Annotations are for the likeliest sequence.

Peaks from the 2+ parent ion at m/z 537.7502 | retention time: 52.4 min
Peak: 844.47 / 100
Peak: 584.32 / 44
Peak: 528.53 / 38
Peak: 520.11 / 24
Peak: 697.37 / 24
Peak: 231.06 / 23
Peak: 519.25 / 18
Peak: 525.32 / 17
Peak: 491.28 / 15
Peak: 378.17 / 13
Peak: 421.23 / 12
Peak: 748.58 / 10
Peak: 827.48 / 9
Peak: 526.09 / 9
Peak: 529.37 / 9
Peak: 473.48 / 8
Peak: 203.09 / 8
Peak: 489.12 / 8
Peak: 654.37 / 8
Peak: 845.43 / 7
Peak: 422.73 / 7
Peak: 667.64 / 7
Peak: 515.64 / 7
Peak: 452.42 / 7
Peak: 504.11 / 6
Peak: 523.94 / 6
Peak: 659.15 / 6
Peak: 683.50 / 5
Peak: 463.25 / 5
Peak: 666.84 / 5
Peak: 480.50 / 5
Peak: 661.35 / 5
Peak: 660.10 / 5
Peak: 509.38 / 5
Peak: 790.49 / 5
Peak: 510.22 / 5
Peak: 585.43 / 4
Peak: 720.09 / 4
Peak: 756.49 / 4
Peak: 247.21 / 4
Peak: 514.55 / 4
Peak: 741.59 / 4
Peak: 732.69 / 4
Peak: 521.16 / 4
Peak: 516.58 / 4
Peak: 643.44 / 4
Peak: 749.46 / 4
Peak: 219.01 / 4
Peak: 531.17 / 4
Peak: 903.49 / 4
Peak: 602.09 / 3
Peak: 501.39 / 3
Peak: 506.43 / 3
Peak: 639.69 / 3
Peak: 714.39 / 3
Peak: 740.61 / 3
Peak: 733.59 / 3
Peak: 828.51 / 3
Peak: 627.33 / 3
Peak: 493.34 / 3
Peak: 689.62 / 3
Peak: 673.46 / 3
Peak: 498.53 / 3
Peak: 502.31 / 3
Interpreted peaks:
421.23 y_3
584.32 y_4
697.37 y_5
844.47 y_6
231.06 b_2
378.17 b_3
491.28 b_4
654.37 b_5
827.48 y_6-NH3
203.09 a_2
463.25 a_4
528.53 parent-H2O 2+
585.43 y_4 isotope
828.51 y_6-NH3 isotope
845.43 y_6 isotope
Putative peptide: TEFLYMDR
Confidence in the match: 99%
Alternatives: none
Elemental formula: C48H71N11O15S | Mass error: +0.6 ppm | Backbone bonds with an ion: 4 of 7 | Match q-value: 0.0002 | Taxon: Clostridioides difficile | Observed mass: 1073.486 Da

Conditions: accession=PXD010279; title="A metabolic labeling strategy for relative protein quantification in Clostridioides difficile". The sample comes from Clostridioides difficile 630. The study establishes 15N metabolic labeling for relative protein quantification in Clostridioides difficile 630Δerm. Cytosolic proteomes of cells grown in complex medium (BHI) and two minimal media (CDMM, CDCM), harvested in late exponential and early stationary phase in biological triplicates, were spiked with a 15N-labelled heavy standard and compared with label-free quantification (NSAF, LFQ). The protease here was trypsin. Note that the data were acquired on LTQ Orbitrap Velos with CID fragmentation. MS2 resolution: low (0.5 m/z tolerance).